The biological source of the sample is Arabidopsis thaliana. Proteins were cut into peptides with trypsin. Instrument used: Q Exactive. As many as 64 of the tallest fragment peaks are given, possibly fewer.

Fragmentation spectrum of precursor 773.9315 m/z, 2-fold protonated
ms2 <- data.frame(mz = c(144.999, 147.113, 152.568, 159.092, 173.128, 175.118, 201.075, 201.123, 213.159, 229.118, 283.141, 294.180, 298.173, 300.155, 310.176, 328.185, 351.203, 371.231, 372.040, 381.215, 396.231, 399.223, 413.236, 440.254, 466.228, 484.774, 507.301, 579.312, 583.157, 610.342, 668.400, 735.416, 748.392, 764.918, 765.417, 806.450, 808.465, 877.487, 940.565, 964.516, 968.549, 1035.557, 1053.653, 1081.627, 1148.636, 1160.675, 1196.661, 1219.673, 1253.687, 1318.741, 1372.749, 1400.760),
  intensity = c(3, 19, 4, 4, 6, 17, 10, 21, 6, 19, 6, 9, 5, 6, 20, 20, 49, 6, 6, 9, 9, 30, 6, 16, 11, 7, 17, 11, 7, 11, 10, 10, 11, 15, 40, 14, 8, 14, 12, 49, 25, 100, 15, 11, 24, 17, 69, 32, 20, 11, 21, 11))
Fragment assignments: -
Possible identities: no reliable match